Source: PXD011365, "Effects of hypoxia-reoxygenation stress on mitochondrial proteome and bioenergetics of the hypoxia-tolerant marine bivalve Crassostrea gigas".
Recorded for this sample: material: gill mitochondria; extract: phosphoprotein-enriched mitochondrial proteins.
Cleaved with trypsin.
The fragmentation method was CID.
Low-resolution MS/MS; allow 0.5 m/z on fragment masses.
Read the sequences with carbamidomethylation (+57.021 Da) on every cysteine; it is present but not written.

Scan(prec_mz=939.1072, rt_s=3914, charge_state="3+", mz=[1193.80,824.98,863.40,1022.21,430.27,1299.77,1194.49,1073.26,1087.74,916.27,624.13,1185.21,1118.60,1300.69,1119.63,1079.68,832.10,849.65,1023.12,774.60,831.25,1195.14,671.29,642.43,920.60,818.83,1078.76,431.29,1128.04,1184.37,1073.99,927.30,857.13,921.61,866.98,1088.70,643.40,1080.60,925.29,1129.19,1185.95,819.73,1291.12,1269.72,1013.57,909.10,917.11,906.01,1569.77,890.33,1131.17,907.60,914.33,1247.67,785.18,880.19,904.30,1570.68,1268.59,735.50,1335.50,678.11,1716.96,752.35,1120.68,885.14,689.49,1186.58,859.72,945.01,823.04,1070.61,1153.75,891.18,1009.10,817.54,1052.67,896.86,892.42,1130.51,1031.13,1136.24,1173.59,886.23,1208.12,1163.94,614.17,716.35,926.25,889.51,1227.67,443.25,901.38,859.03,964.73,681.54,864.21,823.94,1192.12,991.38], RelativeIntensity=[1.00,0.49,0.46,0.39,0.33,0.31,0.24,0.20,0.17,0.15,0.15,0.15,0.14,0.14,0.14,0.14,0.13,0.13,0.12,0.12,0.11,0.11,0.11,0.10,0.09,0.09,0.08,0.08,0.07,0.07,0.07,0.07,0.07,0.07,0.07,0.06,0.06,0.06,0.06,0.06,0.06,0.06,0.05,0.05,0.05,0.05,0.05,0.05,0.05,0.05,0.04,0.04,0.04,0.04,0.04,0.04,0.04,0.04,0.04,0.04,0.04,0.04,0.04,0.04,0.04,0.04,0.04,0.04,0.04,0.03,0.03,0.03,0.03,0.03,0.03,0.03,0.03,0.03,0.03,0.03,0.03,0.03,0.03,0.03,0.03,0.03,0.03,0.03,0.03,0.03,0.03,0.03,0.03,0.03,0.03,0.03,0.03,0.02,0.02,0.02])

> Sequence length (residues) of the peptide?
24 residues long.

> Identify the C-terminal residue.
That is lysine (K).

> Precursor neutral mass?
2814.300 Da, from (m/z − 1.00728) × 3.

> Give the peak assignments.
[(430.27, "y4"), (642.43, "y6 +PD"), (1118.60, "y10"), (624.13, "y11++ +K"), (681.54, "y12++ +D"), (774.60, "y13++ +W"), (832.10, "y14++ +D"), (945.01, "y16++ +PE"), (1009.10, "y17++ +K"), (1073.26, "y18++ +K"), (824.98, "y21+++ +PDD"), (863.40, "y22+++ +D"), (671.29, "b6"), (1153.75, "b10"), (1268.59, "b11 +D"), (1569.77, "b13 +WD"), (849.65, "b14++ +K"), (1031.13, "b17++ +PEH"), (1087.74, "b18++ +I"), (1136.24, "b19++ +P"), (1193.80, "b20++ +D"), (1299.77, "b22++ +PD"), (1022.21, "b17-H2O++"), (1078.76, "b18-H2O++"), (431.29, "y4 isotope"), (1570.68, "b13 isotope")]

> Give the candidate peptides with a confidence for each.
IDDPDDKKPEDWDKPEHIPDPDAK (confidence 99%)

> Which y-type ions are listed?
y4, y6, y10, y11, y12, y13, y14, y16, y17, y18, y21 and y22.